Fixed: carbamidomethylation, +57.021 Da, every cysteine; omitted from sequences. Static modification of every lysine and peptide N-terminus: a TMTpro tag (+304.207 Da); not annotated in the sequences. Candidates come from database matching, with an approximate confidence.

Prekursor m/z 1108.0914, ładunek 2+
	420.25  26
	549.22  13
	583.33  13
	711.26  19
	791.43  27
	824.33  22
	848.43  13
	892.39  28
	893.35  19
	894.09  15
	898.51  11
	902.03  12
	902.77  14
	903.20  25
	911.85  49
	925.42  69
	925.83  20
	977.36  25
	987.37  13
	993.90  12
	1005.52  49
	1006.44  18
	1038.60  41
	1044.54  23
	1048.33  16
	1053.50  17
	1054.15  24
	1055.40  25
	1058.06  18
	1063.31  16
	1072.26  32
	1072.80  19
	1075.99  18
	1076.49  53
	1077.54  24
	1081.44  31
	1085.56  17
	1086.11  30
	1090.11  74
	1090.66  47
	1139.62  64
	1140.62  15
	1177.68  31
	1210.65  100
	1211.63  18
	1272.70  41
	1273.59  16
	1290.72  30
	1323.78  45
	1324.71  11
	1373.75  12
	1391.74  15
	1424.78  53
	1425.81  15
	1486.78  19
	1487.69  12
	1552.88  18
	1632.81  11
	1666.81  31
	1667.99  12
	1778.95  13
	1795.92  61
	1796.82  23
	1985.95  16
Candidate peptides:
  DENQTLATITLQNFFR (confident)
Mods: only the fixed ones
Formula: C92[13C]7H156N24[15N]2O31
Monoisotopic mass: 2214.1605 Da
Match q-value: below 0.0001
Source protein: Protein translocase subunit SecA (secA, A0A291Q9L4)
Stretches of unproven order: N13-R16
Fragment annotation:
420.25	b1
549.22	b2
583.33	y4
711.26	y5
791.43	b4
824.33	y6
892.39	b5
893.35	b5+i
898.51	y15^2
925.42	y7
987.37	b6-H2O
1005.52	b6
1006.44	b6+i
1038.60	y8
1076.49	b7
1077.54	b7+i
1139.62	y9
1140.62	y9+i
1177.68	b8
1210.65	y10
1211.63	y10+i
1272.70	b9-H2O
1273.59	b9-H2O+i
1290.72	b9
1323.78	y11
1324.71	y11+i
1373.75	b10-H2O
1391.74	b10
1424.78	y12
1425.81	y12+i
1486.78	b11-H2O
1487.69	b11-H2O+i
1552.88	y13
1632.81	b12
1666.81	y14
1667.99	y14+i
1778.95	y15-NH3
1795.92	y15
1796.82	y15+i

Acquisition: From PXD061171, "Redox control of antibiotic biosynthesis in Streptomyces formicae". This one is from Streptomyces formicae. Experimental condition: material: whole-cell biomass; medium: SFM agar; time: 5 days growth. Digestion was done with trypsin. Fragment spectra were generated by CID and measured on Orbitrap Eclipse. Low-resolution MS/MS; allow 0.5 m/z on fragment masses.